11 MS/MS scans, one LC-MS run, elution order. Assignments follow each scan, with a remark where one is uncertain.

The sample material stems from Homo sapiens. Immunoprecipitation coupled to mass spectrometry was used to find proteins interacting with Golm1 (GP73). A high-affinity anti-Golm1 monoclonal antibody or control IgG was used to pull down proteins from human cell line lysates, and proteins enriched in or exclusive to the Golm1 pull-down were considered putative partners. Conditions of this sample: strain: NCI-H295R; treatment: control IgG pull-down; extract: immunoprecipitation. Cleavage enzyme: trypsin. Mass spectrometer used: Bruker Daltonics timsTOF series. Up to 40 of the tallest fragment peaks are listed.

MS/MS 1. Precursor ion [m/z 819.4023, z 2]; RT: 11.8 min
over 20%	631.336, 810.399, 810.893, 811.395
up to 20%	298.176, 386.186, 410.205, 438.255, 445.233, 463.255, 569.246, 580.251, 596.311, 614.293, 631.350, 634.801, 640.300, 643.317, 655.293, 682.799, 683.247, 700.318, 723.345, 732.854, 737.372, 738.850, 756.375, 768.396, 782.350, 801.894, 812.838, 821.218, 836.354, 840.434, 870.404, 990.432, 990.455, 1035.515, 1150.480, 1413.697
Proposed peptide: QPVTC[+57.0215]NVAHPATNTK
Probability: 65%
Measured neutral mass: 1636.790 Da
Fragment ions: parent-NH3²⁺+i at 811.395, parent-NH3²⁺ at 810.893, parent-H2O²⁺ at 810.399, y6 at 631.336, y7 at 768.396, y4 at 463.255, b7-NH3 at 782.350, b8 at 870.404, b9-NH3 at 990.455, b6 at 700.318, y4-H2O at 445.233, b5-NH3 at 569.246, int PVT at 298.176, y10-NH3 at 1035.515

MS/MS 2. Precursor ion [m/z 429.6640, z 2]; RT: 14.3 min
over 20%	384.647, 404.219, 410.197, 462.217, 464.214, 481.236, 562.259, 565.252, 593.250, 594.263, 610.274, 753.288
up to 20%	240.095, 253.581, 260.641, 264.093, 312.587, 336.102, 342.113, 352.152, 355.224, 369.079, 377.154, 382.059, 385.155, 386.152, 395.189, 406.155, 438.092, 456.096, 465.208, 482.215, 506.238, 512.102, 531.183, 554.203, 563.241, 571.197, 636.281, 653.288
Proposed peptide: none found
Measured neutral mass: 857.313 Da

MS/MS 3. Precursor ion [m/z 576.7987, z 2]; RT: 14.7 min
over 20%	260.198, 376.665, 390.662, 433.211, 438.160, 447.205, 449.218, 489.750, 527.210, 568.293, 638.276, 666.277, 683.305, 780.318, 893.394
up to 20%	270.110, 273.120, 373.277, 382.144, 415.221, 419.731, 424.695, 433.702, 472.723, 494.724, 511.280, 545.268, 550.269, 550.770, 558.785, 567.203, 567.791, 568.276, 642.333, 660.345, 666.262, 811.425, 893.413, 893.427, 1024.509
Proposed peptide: REQEVNILK, carrying an aluminium ion in place of three protons (+23.958 Da) at an undetermined site
Probability: 90%
Measured neutral mass: 1151.583 Da
Fragment ions: b6 at 780.318, b6²⁺ at 390.662, parent-NH3²⁺ at 568.293, b5 at 666.277, y2 at 260.198, y8-H2O²⁺ at 489.750, a5 at 638.276, b3 at 438.160, b7²⁺ at 447.205, b4 at 567.203, parent-H2O²⁺ at 567.791, y3 at 373.277, b7 at 893.413, b6-NH3²⁺ at 382.144

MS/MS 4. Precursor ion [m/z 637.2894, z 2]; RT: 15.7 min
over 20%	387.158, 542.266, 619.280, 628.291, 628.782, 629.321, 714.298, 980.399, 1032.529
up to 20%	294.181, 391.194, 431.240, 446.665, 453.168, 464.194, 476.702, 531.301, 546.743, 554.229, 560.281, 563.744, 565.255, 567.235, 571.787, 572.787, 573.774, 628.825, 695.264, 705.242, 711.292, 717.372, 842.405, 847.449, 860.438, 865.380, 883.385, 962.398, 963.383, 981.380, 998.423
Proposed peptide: FKDLGEEHFK and an aluminium ion in place of three protons (+23.958 Da), position not fixed by the fragments
Probability: 90%
Measured neutral mass: 1272.564 Da
Fragment ions: parent-NH3²⁺ at 628.782, parent-H2O²⁺ at 628.291, b6 at 714.298, y4-H2O at 542.266, b8 at 980.399, b3 at 391.194, y7-H2O at 865.380, y3 at 431.240, y2 at 294.181, y7 at 883.385, y5-H2O at 695.264, y8 at 998.423, y4 at 560.281, b8-H2O at 962.398, b8-NH3 at 963.383, y8-NH3 at 981.380

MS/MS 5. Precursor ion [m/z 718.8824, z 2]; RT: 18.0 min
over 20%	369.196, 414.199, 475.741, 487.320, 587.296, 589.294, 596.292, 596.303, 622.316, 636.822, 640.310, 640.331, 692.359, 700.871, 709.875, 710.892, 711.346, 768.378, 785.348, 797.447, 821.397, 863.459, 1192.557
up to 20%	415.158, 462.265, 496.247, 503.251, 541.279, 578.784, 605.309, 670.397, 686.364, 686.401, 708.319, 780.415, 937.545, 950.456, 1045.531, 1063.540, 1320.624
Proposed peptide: no peptide assigned
Measured neutral mass: 1435.750 Da

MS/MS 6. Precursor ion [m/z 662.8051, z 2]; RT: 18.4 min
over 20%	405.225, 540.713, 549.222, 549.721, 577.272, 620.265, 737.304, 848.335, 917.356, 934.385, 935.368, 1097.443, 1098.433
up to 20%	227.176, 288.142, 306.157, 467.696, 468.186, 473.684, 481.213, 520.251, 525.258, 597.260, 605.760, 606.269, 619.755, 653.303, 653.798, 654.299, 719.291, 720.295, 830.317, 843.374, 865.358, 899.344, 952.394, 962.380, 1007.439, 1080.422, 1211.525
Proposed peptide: not identified
Measured neutral mass: 1323.596 Da

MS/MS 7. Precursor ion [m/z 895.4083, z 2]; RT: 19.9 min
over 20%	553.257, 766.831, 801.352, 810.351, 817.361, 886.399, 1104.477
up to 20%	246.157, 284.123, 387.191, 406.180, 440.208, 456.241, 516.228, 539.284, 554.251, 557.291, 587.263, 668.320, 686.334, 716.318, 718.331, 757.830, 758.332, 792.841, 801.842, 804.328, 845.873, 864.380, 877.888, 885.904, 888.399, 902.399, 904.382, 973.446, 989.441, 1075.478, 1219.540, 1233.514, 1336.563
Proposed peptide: [+57.0215]-TSLPTEDTATYFC[+57.0215]AR
Probability: 65%
Measured neutral mass: 1788.802 Da
Fragment ions: y6 at 817.361, parent-H2O²⁺ at 886.399, y9 at 1104.477, b7 at 801.352, y4 at 553.257, y5 at 716.318, y7 at 888.399, b5 at 557.291, y8 at 989.441, y3 at 406.180, y10 at 1233.514, b6-H2O at 668.320, b6 at 686.334, b5-H2O at 539.284, b4 at 456.241, b8 at 902.399, y2 at 246.157, b9 at 973.446, b11-H2O at 1219.540

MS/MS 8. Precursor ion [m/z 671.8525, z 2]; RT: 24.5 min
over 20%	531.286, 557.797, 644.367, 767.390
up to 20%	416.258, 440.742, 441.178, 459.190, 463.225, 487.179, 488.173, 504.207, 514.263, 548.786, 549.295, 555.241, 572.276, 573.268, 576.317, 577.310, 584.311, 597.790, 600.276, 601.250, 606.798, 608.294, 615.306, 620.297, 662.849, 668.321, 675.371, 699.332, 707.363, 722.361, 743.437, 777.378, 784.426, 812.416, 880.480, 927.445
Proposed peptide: no reliable match
Measured neutral mass: 1341.690 Da

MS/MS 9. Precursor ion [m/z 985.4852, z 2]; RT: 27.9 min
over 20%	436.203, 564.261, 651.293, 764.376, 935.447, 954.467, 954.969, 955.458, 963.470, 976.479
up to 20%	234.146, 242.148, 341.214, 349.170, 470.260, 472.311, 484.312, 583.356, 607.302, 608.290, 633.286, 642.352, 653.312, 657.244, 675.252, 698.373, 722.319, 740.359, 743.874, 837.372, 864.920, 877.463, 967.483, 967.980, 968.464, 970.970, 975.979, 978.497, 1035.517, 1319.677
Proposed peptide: LQVELDNVTGLLSQSDSK with an aluminium ion in place of three protons (+23.958 Da); the site is not settled
Probability: 90%
Measured neutral mass: 1968.956 Da
Fragment ions: parent-H2O²⁺ at 976.479, y6 at 651.293, y7 at 764.376, y4 at 436.203, y5 at 564.261, b8 at 935.447, y3 at 349.170, b3 at 341.214, b4 at 470.260, b2 at 242.148, b12 at 1319.677, y10 at 1035.517, y6-H2O at 633.286, b6 at 722.319, y16²⁺ at 864.920, y8 at 877.463, y2 at 234.146, b5 at 583.356

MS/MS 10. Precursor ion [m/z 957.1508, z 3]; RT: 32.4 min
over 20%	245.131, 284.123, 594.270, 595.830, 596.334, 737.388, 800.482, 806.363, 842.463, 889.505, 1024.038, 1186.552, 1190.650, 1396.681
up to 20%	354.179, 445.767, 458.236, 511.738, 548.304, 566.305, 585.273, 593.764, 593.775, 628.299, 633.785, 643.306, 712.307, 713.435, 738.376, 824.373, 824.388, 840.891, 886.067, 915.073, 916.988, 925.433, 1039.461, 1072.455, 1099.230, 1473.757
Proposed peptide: EM[+15.9949]YTLGITNFPIPGEPGFPLNAIYAK
Probability: 90%
Intensity explained: 52% | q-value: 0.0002 | Measured neutral mass: 2868.431 Da
Fragment ions: y14²⁺ at 737.388, int PGE at 284.123, b7-H2O at 806.363, b10 at 1186.552, y8 at 889.505, y11²⁺+i at 596.334, y11 at 1190.650, b12 at 1396.681, y11²⁺ at 595.830, y16²⁺ at 842.463, y14 at 1473.757, y5-NH3 at 548.304, b8 at 925.433, b7 at 824.388, b9 at 1039.461

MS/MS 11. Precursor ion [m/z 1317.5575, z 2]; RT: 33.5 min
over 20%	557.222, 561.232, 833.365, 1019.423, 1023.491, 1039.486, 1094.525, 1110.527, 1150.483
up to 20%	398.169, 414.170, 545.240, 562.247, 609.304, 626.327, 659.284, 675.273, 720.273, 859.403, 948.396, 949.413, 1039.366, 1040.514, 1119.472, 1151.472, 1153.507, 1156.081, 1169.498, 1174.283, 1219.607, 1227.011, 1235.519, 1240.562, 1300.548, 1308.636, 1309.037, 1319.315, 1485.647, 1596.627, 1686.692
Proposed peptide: NPTDEYLDAMMNEAP[+15.9949]GPINFTMF
Probability: 45%
Not ruled out: NPTDEYLDAMM[+15.9949]NEAPGPINFTMF, 40%; NPTDEYLDAM[+15.9949]MNEAPGPINFTMF, 5%
Measured neutral mass: 2633.100 Da
Fragment ions, assuming the first: y9 at 1039.486, b9 at 1019.423, b5 at 557.222, b7 at 833.365, b10 at 1150.483, y10 at 1110.527, y5 at 659.284, y4 at 545.240, b8 at 948.396, parent-NH3²⁺ at 1309.037, b6 at 720.273, y3 at 398.169